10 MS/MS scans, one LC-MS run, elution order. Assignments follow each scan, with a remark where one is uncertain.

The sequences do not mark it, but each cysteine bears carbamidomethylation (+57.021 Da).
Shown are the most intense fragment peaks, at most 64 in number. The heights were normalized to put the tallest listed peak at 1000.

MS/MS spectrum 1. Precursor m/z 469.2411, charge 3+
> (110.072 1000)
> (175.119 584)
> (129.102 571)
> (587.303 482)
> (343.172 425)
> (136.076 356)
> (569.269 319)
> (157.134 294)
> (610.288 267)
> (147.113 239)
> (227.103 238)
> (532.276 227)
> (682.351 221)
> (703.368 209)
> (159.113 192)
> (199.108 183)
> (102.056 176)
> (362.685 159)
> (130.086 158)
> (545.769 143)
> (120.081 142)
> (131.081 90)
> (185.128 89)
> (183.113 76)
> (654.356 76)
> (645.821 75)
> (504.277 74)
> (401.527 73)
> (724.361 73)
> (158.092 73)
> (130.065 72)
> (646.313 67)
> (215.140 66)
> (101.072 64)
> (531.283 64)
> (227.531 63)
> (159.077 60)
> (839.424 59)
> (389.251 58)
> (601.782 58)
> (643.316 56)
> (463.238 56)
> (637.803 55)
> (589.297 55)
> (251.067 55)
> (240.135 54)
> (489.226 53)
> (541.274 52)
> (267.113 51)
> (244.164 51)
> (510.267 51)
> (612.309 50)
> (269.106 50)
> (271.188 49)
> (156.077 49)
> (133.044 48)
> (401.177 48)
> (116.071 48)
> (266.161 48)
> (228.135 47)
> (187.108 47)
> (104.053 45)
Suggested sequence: RADPELHGFAHR (prob. 0.90)
Monoisotopic mass: 1404.7011 Da
Error: +0.3 ppm
Intensity explained: 50%
Measured neutral mass: 1404.701 Da
Interpreted peaks: imm E 102.056, imm H 110.072, imm F 120.081, y1-NH3 158.092, y1 175.119, int(PE-CO) 199.108, int(PE) 227.103, b3 343.172, y6++ 362.685, precursor-H2O+++ 463.238, y9++ 532.276, a5 541.274, b5 569.269, y5 587.303, a6 654.356, b6 682.351, y6 724.361

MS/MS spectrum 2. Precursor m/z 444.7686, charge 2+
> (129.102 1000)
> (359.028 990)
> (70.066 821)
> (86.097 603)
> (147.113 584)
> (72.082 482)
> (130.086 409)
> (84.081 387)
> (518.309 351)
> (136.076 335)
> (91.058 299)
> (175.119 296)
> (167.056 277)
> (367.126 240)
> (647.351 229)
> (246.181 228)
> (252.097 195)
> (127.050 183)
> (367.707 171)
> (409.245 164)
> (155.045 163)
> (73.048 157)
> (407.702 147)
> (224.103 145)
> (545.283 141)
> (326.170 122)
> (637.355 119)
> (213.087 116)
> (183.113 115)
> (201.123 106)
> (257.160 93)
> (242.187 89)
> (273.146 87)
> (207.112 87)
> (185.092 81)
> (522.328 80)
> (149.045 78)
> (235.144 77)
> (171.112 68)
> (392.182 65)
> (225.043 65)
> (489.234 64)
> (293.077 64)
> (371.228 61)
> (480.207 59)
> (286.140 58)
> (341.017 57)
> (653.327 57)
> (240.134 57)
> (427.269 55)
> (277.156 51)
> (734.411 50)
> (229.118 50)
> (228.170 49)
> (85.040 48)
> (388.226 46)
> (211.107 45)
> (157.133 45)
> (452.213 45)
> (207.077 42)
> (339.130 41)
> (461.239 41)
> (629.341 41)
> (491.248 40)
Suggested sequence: KLEQRSK (prob. 0.50)
Measured neutral mass: 887.523 Da
Interpreted peaks: imm K-NH3 84.081, imm L/I 86.097, y1-H2O 129.102, y1-NH3 130.086, y1 147.113, b2 242.187, b3 371.228, y4 518.309, y5-H2O 629.341, y5 647.351

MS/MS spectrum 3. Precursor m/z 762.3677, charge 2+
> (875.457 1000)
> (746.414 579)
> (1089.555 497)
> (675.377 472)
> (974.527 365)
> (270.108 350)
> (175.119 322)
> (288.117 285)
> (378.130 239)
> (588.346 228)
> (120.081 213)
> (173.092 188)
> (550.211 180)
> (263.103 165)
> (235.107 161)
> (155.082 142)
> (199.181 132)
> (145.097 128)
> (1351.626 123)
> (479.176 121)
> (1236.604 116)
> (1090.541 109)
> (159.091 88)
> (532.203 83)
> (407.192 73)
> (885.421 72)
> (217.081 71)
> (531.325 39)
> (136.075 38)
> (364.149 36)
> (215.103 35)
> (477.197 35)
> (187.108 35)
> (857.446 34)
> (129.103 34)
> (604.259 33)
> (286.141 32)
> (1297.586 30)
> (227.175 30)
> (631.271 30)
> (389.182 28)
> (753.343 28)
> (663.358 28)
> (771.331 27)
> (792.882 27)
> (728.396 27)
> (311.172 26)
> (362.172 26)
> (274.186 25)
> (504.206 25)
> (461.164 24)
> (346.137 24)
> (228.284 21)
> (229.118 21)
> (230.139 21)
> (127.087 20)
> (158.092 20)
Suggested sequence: ATDFDVEASGGSIVR (prob. 0.99)
Monoisotopic mass: 1522.7264 Da
Error: -3.6 ppm
Intensity explained: 84%
Measured neutral mass: 1522.721 Da
Interpreted peaks: imm F 120.081, a2 145.097, b2-H2O 155.082, y1-NH3 158.092, b2 173.092, y1 175.119, int(DV-CO) 187.108, int(DV) 215.103, int(TD) 217.081, int(VE) 229.118, int(DF-CO) 235.107, int(DF) 263.103, b3-H2O 270.108, y2 274.186, b3 288.117, int(TDF-H2O) 346.137, int(FDV) 362.172, int(TDF) 364.149, int(DFD) 378.130, int(DFDV) 477.197, int(TDFD) 479.176, y5 531.325, b5-H2O 532.203, b5 550.211, y6 588.346, b6-H2O 631.271, y7 675.377, y8-H2O 728.396, y8 746.414, y9-H2O 857.446, y9 875.457, y10 974.527, y11 1089.555

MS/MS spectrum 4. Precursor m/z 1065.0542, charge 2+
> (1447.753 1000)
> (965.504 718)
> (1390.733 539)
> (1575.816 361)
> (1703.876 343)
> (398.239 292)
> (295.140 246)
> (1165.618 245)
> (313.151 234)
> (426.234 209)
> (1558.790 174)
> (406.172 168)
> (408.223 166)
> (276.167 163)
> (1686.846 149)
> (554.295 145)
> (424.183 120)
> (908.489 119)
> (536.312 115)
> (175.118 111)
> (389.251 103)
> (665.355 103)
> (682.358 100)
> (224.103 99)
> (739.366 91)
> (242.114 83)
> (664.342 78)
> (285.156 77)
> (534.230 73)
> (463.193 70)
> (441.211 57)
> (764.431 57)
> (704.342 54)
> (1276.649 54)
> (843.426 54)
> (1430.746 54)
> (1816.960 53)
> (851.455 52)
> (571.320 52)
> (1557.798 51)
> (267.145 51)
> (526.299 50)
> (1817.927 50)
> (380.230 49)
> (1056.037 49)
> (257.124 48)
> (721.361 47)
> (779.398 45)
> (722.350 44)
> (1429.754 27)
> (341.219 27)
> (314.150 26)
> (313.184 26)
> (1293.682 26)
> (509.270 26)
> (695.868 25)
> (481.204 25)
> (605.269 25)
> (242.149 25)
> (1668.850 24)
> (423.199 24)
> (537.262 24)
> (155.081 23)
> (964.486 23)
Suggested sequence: GPSAIQQGPQTVGGSVEFITR (prob. 0.99)
Monoisotopic mass: 2128.0913 Da
Error: +1.2 ppm
Intensity explained: 88%
Measured neutral mass: 2128.094 Da
Interpreted peaks: b2 155.081, y1 175.118, b3-H2O 224.103, b3 242.114, int(IQ) 242.149, int(QQ) 257.124, y2 276.167, a4 285.156, b4-H2O 295.140, b4 313.151, int(AIQ) 313.184, y3 389.251, a5 398.239, b5-H2O 408.223, b5 426.234, a6 526.299, y4 536.312, b6-NH3 537.262, b6 554.295, b7-H2O 664.342, y5 665.355, b7 682.358, y13++ 695.868, b8-H2O 721.361, b8-NH3 722.350, b8 739.366, y6 764.431, y15-H2O++ 779.398, y16-H2O++ 843.426, y7 851.455, y8 908.489, b10 964.486, y9 965.504, precursor-H2O++ 1056.037, y11 1165.618, y12-NH3 1276.649, y12 1293.682, y13 1390.733, y14-H2O 1429.754, y14-NH3 1430.746, y14 1447.753, y15-H2O 1557.798, y15-NH3 1558.790, y15 1575.816, y16-NH3 1686.846, y16 1703.876, y17 1816.960

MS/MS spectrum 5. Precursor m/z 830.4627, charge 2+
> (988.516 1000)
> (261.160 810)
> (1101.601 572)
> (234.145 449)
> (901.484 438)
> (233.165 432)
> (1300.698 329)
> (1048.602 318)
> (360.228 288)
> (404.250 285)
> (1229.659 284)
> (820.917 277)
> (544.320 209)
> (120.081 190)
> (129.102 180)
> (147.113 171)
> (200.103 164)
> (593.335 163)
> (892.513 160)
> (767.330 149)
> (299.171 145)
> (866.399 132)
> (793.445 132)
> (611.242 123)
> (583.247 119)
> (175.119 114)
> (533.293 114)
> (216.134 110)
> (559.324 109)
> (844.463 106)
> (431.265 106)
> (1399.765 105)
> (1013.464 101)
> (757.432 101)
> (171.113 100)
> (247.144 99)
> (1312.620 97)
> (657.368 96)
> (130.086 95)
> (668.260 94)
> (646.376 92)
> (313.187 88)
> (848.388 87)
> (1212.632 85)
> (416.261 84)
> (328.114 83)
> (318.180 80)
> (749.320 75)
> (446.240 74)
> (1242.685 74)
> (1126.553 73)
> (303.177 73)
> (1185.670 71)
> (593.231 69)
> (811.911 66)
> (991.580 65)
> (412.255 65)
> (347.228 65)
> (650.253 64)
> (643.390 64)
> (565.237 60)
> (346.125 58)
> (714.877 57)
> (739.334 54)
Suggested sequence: IFVAQLSGSNVGALQR (prob. 0.99)
Monoisotopic mass: 1658.9104 Da
Error: +0.3 ppm
Intensity explained: 58%
Measured neutral mass: 1658.911 Da
Interpreted peaks: imm F 120.081, int(VA) 171.113, y1 175.119, int(AQ) 200.103, a2 233.165, int(FV) 247.144, b2 261.160, int(VAQ) 299.171, y2 303.177, int(AQL) 313.187, int(FVA) 318.180, b3 360.228, int(VAQL) 412.255, y3 416.261, b4 431.265, int(FVAQ) 446.240, y5 544.320, b5 559.324, y6 643.390, y7 757.432, y8 844.463, y9 901.484, y10 988.516, y11 1101.601, y12-NH3 1212.632, y12 1229.659, y13 1300.698, y14 1399.765
Further peaks fit a co-eluting peptide: ETDAGHGVVFLEGLSK (2+), giving y1 147.113, y2 234.145, b3 346.125, y3 347.228, y4 404.250, y5 533.293, b6 611.242, y6 646.376, b7 668.260, b8 767.330, y7 793.445, b9 866.399, y8 892.513, y9 991.580, b10 1013.464, y10 1048.602, b11 1126.553, y11 1185.670, y12 1242.685, b13 1312.620

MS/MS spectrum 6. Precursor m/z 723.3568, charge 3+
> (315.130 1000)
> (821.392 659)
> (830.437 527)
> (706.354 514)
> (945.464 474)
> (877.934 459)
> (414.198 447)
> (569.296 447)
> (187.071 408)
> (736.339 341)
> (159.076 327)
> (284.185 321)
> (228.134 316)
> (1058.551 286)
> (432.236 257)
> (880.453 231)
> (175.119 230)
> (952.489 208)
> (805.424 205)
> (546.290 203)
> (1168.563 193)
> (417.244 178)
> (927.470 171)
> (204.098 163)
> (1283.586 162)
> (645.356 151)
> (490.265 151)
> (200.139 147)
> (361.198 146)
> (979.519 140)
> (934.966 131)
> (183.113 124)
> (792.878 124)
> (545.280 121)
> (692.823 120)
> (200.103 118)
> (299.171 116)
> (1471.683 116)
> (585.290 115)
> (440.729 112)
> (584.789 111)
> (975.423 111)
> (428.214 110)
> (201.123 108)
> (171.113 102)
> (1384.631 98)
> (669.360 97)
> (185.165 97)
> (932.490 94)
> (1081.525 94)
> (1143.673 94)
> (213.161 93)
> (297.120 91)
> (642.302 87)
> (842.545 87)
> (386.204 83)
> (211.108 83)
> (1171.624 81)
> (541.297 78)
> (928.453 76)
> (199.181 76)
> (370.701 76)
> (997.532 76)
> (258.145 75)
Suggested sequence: DAQVLGLSTDSEFVHHAWR (prob. 0.99)
Monoisotopic mass: 2167.0447 Da
Error: +1.8 ppm
Intensity explained: 66%
Measured neutral mass: 2167.049 Da
Interpreted peaks: a2 159.076, int(LG) 171.113, y1 175.119, int(LS-H2O) 183.113, int(VL-CO) 185.165, b2 187.071, int(AQ) 200.103, int(QV-CO) 200.139, int(LS) 201.123, int(VL) 213.161, int(QV) 228.134, int(GLS) 258.145, b3-H2O 297.120, int(AQV) 299.171, b3 315.130, y2 361.198, a4 386.204, b4 414.198, y3 432.236, y4 569.296, y9++ 584.789, y9++ M+1 585.290, y10++ 642.302, y11++ 692.823, y5 706.354, y12++ 736.339, y13++ 792.878, y6 805.424, y14++ 821.392, y15++ 877.934, y16++ 927.470, y7 952.489, y8 1081.525, y9 1168.563, y10 1283.586, y11 1384.631, y12 1471.683

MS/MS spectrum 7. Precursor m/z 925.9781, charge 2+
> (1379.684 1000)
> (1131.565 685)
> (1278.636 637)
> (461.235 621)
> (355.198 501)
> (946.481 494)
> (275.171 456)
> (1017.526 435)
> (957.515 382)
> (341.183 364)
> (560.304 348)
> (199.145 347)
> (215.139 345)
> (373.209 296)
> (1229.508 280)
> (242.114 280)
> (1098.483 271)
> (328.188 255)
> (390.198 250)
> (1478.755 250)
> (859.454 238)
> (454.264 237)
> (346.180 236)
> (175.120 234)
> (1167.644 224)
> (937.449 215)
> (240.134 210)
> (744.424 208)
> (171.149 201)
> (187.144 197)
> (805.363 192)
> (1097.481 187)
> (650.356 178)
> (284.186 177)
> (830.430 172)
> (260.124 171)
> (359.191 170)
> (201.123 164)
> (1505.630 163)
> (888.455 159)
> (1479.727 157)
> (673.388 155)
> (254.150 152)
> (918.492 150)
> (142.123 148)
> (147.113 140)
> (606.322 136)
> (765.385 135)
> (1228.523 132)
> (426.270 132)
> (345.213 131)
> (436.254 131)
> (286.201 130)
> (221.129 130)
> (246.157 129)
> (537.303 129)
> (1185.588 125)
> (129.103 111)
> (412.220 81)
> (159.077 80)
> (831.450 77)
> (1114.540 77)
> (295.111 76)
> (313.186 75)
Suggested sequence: LTGTVTFNASDALVADGAK (prob. 0.99)
Monoisotopic mass: 1849.9422 Da
Error: -0.3 ppm
Intensity explained: 59%
Measured neutral mass: 1849.942 Da
Interpreted peaks: y1-H2O 129.103, y1 147.113, int(TG) 159.077, a2 187.144, y2-NH3 201.123, b2 215.139, int(TGT-H2O) 242.114, b3-H2O 254.150, int(TGT) 260.124, y3 275.171, a4 345.213, b4-H2O 355.198, int(TGTV) 359.191, b4 373.209, y4 390.198, b5-H2O 454.264, y5 461.235, y6 560.304, y7 673.388, y8 744.424, y9 859.454, b9-NH3 888.455, y10 946.481, y11 1017.526, y12-NH3 1114.540, y12 1131.565, y13 1278.636, y14 1379.684, y15 1478.755

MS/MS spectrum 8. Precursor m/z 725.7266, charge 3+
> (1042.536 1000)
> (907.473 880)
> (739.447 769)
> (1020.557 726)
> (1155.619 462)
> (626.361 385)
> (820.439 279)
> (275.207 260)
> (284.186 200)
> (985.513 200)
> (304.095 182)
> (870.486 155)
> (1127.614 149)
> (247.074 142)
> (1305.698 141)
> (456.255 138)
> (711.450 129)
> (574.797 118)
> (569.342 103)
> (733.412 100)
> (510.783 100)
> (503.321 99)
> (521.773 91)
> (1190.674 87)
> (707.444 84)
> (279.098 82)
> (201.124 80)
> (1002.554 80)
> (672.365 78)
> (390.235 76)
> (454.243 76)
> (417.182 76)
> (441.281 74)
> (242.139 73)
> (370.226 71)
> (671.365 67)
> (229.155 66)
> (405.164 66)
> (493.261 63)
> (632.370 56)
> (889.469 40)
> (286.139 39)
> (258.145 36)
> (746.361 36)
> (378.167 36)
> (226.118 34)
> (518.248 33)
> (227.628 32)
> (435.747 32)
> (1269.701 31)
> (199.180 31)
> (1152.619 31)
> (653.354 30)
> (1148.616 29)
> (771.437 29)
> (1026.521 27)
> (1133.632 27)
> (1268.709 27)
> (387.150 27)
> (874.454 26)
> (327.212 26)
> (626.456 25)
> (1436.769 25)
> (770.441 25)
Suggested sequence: RAVELGLMDGIISSTELDKK (prob. 0.99)
Monoisotopic mass: 2174.1617 Da
Error: -1.7 ppm
Intensity explained: 83%
Measured neutral mass: 2174.158 Da
Interpreted peaks: int(IS) 201.124, int(MD) 247.074, y2 275.207, int(DGI) 286.139, int(MDG) 304.095, b3 327.212, b7++ 370.226, y3 390.235, int(SSTE) 405.164, int(GLMD) 417.182, b8++ 435.747, y8++ 454.243, b4 456.255, b9++ 493.261, y4 503.321, y9++ 510.783, b10++ 521.773, b5 569.342, b6 626.361, y5 632.370, y12++ 653.354, a7 711.450, y6 733.412, b7 739.447, y7 820.439, b8 870.486, y8-H2O 889.469, y8 907.473, b9 985.513, y9-H2O 1002.554, y9 1020.557, b10 1042.536, y10 1133.632, b11 1155.619, y11 1190.674, b12 1268.709, y12 1305.698

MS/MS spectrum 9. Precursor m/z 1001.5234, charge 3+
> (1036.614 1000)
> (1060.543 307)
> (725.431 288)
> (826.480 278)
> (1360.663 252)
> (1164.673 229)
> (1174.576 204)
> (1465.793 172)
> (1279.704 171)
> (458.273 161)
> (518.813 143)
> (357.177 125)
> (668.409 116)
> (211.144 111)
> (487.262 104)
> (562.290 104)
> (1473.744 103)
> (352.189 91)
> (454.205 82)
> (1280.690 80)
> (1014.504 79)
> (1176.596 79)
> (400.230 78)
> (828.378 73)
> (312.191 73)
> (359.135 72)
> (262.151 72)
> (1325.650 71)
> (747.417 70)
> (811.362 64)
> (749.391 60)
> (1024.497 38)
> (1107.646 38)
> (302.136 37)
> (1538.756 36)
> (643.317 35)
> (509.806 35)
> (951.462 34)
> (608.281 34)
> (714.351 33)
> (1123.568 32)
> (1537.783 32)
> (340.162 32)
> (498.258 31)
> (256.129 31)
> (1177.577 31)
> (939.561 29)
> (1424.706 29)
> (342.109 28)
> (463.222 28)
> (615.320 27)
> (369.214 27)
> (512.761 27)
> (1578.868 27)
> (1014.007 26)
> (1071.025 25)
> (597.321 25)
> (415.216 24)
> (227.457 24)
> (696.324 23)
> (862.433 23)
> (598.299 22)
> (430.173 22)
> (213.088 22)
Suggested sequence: ATTTPNQNPVVSDVLWDGAPLTGPLPVSR (prob. 0.99)
Monoisotopic mass: 3001.5509 Da
Error: -0.8 ppm
Intensity explained: 65%
Measured neutral mass: 3001.548 Da
Interpreted peaks: int(PL) 211.144, b3-H2O 256.129, y2 262.151, int(VSD) 302.136, int(PLT) 312.191, int(PNQ) 340.162, b4-H2O 357.177, int(WDG) 359.135, int(PLTG) 369.214, int(SDVL) 415.216, int(WDGA) 430.173, int(PNQN) 454.205, y4 458.273, int(PVVSD) 498.258, y10-H2O++ 509.806, y10++ 518.813, int(PVVSDV) 597.321, y6 668.409, b7-H2O 696.324, b7 714.351, y7 725.431, b8-NH3 811.362, y8 826.480, b8 828.378, y9 939.561, b10 1024.497, y10 1036.614, y11 1107.646, b11 1123.568, y12 1164.673, y13 1279.704, b13 1325.650, b14 1424.706, y14 1465.793, b15 1537.783, y15 1578.868

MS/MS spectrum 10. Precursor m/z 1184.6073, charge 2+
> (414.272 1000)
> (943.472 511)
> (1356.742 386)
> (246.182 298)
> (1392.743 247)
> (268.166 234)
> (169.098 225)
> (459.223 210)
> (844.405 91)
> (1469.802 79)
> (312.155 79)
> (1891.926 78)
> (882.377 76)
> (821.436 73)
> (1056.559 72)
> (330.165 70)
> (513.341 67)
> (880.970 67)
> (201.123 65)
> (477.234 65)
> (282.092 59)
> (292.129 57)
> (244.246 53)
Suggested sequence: EVTFMYQLPKDWVSMVPAVK (prob. 0.90)
Monoisotopic mass: 2367.2007 Da
Error: -0.3 ppm
Intensity explained: 72%
Measured neutral mass: 2367.200 Da
Interpreted peaks: int(PA) 169.098, a2 201.123, y2 246.182, int(VPA) 268.166, int(YQ) 292.129, b3-H2O 312.155, b3 330.165, y4 414.272, b4-H2O 459.223, b4 477.234, y5 513.341, y15++ 880.970, b7-NH3 882.377, y12 1356.742, y13 1469.802

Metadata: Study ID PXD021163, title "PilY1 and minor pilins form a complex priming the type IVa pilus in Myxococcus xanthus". Biological source: Myxococcus xanthus DK 1622. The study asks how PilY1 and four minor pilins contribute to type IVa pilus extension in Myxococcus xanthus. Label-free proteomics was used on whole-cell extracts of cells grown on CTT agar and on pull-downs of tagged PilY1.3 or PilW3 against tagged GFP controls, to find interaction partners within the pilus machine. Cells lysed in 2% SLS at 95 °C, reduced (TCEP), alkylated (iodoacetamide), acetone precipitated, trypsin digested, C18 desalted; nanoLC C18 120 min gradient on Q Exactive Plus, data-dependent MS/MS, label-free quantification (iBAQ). Experimental condition: strain: DK1622 derivative. Digestion: trypsin.